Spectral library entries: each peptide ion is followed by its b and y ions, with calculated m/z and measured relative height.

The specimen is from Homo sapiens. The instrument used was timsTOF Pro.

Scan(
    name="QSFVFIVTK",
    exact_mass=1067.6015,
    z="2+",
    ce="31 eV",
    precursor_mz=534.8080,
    peak_list=[(248.160, 57, "y2"), (347.229, 71, "y3"), (363.166, 87, "b3"), (460.313, 55, "y4"), (607.381, 100, "y5"), (706.450, 41, "y6"), (853.518, 75, "y7"), (922.503, 34, "b8"), (940.550, 47, "y8")]
)

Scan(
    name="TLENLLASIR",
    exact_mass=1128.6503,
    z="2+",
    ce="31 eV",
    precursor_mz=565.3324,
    peak_list=[(344.182, 68, "b3"), (375.235, 63, "y3"), (446.272, 100, "y4"), (458.225, 42, "b4"), (559.356, 95, "y5"), (571.309, 16, "b5"), (672.440, 51, "y6"), (786.483, 79, "y7"), (915.526, 92, "y8")]
)

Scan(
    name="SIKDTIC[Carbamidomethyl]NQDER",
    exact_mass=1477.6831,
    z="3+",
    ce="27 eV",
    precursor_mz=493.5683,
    peak_list=[(304.162, 50, "y2"), (419.188, 53, "y3"), (444.245, 16, "b4"), (530.758, 80, "b9(2+)"), (545.293, 82, "b5"), (547.247, 48, "y4"), (639.791, 57, "y10(2+)"), (658.377, 36, "b6"), (661.290, 100, "y5"), (696.333, 58, "y11(2+)"), (818.408, 28, "b7"), (821.321, 78, "y6"), (1150.479, 24, "y9")]
)

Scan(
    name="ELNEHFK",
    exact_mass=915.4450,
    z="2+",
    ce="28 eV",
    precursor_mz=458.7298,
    peak_list=[(294.181, 92, "y2"), (431.240, 67, "y3"), (560.283, 54, "y4"), (674.326, 100, "y5"), (787.410, 67, "y6")]
)

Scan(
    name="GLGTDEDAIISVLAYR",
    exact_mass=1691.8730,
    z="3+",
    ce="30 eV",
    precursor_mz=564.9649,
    peak_list=[(338.182, 45, "y2"), (409.219, 56, "y3"), (522.303, 82, "y4"), (573.251, 24, "b6"), (621.372, 63, "y5"), (688.278, 11, "b7"), (708.404, 100, "y6"), (759.316, 31, "b8"), (821.488, 74, "y7"), (872.400, 24, "b9"), (934.572, 28, "y8"), (1120.636, 5, "y10")]
)

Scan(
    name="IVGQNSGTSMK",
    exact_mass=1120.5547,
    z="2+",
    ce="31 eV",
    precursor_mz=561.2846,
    peak_list=[(466.233, 57, "y4"), (523.254, 73, "y5"), (610.286, 45, "y6"), (724.329, 47, "y7"), (909.409, 100, "y9"), (1008.478, 13, "y10")]
)

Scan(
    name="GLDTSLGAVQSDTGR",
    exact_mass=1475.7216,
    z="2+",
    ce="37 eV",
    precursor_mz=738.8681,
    peak_list=[(333.188, 100, "y3"), (474.219, 64, "b5"), (535.247, 74, "y5"), (663.306, 44, "y6"), (762.374, 41, "y7"), (814.430, 69, "b9"), (833.411, 60, "y8"), (890.433, 50, "y9"), (1003.517, 40, "y10"), (1090.549, 65, "y11"), (1306.623, 40, "y13")]
)

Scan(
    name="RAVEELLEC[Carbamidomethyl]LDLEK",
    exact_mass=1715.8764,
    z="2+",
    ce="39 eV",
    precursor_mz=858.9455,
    peak_list=[(389.239, 100, "y3"), (617.350, 81, "y5"), (698.383, 29, "b6"), (777.381, 66, "y6"), (906.424, 55, "y7"), (940.510, 63, "b8"), (1019.508, 56, "y8"), (1100.541, 40, "b9"), (1213.625, 57, "b10"), (1328.651, 57, "b11"), (1441.736, 30, "b12")]
)